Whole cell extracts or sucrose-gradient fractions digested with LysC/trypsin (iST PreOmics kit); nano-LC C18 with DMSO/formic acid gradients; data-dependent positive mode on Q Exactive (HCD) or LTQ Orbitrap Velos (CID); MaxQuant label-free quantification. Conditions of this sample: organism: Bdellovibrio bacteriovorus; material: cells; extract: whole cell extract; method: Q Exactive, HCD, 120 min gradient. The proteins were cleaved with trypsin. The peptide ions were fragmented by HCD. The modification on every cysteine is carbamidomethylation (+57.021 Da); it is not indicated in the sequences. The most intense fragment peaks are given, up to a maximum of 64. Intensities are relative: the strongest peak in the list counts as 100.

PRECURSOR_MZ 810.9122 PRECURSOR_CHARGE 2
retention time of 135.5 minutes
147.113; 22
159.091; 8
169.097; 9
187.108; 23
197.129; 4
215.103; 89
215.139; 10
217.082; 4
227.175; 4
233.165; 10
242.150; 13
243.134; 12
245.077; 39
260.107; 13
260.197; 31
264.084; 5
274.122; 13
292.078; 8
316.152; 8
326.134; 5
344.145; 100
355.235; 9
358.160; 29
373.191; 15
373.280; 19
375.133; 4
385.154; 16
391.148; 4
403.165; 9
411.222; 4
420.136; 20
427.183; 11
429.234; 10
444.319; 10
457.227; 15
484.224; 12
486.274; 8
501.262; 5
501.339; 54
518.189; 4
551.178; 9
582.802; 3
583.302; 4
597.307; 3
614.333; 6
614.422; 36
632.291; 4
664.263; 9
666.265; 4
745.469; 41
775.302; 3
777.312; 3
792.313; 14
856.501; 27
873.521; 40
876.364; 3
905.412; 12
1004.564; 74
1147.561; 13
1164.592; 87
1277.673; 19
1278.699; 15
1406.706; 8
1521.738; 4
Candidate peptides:
#1 VDELCMQMLGAILK, confident
Modified residues: only the fixed ones
Elemental formula: C69H121N17O21S3
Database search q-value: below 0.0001
From protein: Putative regulatory protein (Bd2879, Q6MJA2)
Species: Bdellovibrio bacteriovorus
Measured neutral mass: 1619.810 Da
Stretches of unproven order: none
Ion assignments:
147.113; 22 "y1"
159.091; 8 "?"
169.097; 9 "?"
187.108; 23 "a2"
197.129; 4 "?"
215.103; 89 "b2"
215.139; 10 "int(EL-CO)"
217.082; 4 "int(DE-CO)"
227.175; 4 "int(IL)"
233.165; 10 "?"
242.150; 13 "int(LGA)"
243.134; 12 "int(EL)"
245.077; 39 "int(DE)"
260.107; 13 "int(MQ)"
260.197; 31 "y2"
264.084; 5 "int(CM-CO)"
274.122; 13 "int(LC)"
292.078; 8 "int(CM)"
316.152; 8 "a3"
326.134; 5 "b3-H2O"
344.145; 100 "b3"
355.235; 9 "int(LGAI)"
358.160; 29 "int(DEL)"
373.191; 15 "int(QML)"
373.280; 19 "y3"
375.133; 4 "?"
385.154; 16 "int(ELC-H2O)"
391.148; 4 "int(MQM)"
403.165; 9 "int(ELC)"
411.222; 4 "?"
420.136; 20 "int(CMQ)"
427.183; 11 "?"
429.234; 10 "a4"
444.319; 10 "y4"
457.227; 15 "b4"
484.224; 12 "?"
486.274; 8 "?"
501.262; 5 "?"
501.339; 54 "y5"
518.189; 4 "int(DELC)"
551.178; 9 "int(CMQM)"
582.802; 3 "y10++"
583.302; 4 "y10++ isotope"
597.307; 3 "?"
614.333; 6 "?"
614.422; 36 "y6"
632.291; 4 "?"
664.263; 9 "?"
666.265; 4 "?"
745.469; 41 "y7"
775.302; 3 "?"
777.312; 3 "?"
792.313; 14 "?"
856.501; 27 "y8-NH3"
873.521; 40 "y8"
876.364; 3 "b7"
905.412; 12 "?"
1004.564; 74 "y9"
1147.561; 13 "y10-NH3"
1164.592; 87 "y10"
1277.673; 19 "y11"
1278.699; 15 "?"
1406.706; 8 "y12"
1521.738; 4 "y13"